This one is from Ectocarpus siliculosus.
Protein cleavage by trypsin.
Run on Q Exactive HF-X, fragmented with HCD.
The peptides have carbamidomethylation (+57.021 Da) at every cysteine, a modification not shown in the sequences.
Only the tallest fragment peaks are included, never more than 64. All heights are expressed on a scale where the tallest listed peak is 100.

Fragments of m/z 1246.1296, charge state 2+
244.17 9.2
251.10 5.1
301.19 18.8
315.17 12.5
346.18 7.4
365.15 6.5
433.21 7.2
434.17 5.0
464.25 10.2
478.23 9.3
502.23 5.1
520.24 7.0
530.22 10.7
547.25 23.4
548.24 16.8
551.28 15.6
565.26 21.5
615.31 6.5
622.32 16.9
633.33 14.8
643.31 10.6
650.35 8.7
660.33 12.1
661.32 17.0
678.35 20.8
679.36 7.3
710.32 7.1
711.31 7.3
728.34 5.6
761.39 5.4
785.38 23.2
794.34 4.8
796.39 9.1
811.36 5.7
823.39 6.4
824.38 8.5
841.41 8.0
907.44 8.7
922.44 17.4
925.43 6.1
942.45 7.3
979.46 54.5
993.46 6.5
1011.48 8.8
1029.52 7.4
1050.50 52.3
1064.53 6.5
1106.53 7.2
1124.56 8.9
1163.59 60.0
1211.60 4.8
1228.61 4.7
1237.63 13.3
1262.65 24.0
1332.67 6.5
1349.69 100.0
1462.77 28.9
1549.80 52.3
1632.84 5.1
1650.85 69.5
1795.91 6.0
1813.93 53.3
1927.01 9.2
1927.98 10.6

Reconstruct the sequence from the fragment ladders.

With m/z 1246.1296 and charge 2+, the precursor has a neutral mass of 2490.245 Da.

y series, read from the C-terminus, starting from water plus a proton (19.018):
y2 244.17: +225.15 = a gap that fits K + P (order open)
y3 301.19: +57.02 = G
y4 464.25: +163.06 = Y
y5 551.28: +87.03 = S
y6 622.32: +71.04 = A
y7 785.38: +163.06 = Y
y8 922.44: +137.06 = H
y9 979.46: +57.02 = G
y10 1050.50: +71.04 = A
y11 1163.59: +113.09 = L/I
y12 1262.65: +99.06 = V
y13 1349.69: +87.04 = S
y14 1462.77: +113.08 = L/I
y15 1549.80: +87.03 = S
y16 1650.85: +101.05 = T
y17 1813.93: +163.08 = Y
The gap from the last y ion to the whole peptide (MH+) is 677.32, which corresponds to an unresolved gap

For the b series, read from the N-terminus and start from a proton (1.007):
b? 565.26: +564.25 = an unresolved gap
b? 678.35: +113.09 = L/I
b? 841.41: +163.06 = Y
b? 942.45: +101.04 = T

That gives [564.25 Da]LYTSLSVLAGHYASYG[225.15 Da]; these steps do not settle the rest. Each L may be isoleucine.

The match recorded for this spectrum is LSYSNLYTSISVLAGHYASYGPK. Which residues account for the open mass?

The gap of 564.25 is LSYSN, calculated 564.254.
The gap of 225.15 is PK, calculated 225.148.
Its calculated mass is 2490.243 Da, and the precursor gives 2490.245.

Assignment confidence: 0.99
Fragment matches: y2 (244.17); SY internal (251.10); y3 (301.19); SNL internal (315.17); b3-H2O (346.18); YSN internal (365.15); b4-H2O (433.21); y4 (464.25); YSNL internal (478.23); b5-H2O (547.25); b5-NH3 (548.24); y5 (551.28); b5 (565.26); y6 (622.32); a6 (650.35); b6-H2O (660.33); b6-NH3 (661.32); b6 (678.35); y7 (785.38); b7-H2O (823.39); b7-NH3 (824.38); b7 (841.41); y8 (922.44); b8-NH3 (925.43); b8 (942.45); y9 (979.46); b9-H2O (1011.48); y10 (1050.50); y20++ (1064.53); y11 (1163.59); b11-H2O (1211.60); y12 (1262.65); y13 (1349.69); y14 (1462.77); y15 (1549.80); y16-H2O (1632.84); y16 (1650.85); y17-H2O (1795.91); y17 (1813.93)